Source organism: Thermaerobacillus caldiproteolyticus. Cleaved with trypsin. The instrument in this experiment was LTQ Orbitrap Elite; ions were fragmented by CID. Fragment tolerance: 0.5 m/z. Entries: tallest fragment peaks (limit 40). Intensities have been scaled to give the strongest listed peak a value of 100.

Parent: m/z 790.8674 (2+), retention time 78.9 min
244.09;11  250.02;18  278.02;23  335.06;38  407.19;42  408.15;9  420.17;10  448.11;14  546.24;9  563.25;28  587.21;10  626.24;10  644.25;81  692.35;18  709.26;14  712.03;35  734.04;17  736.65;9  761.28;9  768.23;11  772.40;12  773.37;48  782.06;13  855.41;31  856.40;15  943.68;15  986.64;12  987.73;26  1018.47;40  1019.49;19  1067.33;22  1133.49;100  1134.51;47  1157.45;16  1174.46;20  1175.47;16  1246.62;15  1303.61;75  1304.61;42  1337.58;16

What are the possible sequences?
  NYGIDYYEGVYPK | 99%

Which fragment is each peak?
[(244.09, "y2"), (250.02, "a2"), (278.02, "b2"), (335.06, "b3"), (407.19, "y3"), (408.15, "y3 M+1"), (420.17, "a4"), (448.11, "b4"), (546.24, "b5-NH3 or y5-NH3"), (563.25, "b5 or y5"), (692.35, "y6"), (709.26, "b6-NH3"), (734.04, "y12++"), (782.06, "parent-H2O++"), (855.41, "y7"), (856.40, "y7 M+1"), (1018.47, "y8"), (1019.49, "y8 M+1"), (1133.49, "y9"), (1134.51, "y9 M+1"), (1157.45, "b10-NH3"), (1174.46, "b10"), (1175.47, "b10 M+1"), (1246.62, "y10"), (1303.61, "y11"), (1304.61, "y11 M+1"), (1337.58, "b11")]

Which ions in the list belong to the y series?
y2, y3, y6, y7, y8, y9, y10, y11 and y12.

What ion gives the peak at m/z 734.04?
The m/z 734.04 peak is y12++, meaning the last 12 residues (YGIDYYEGVYPK), charge 2+.

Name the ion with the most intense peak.
m/z 1133.49 = y9; the last 9 residues (DYYEGVYPK), charge 1+.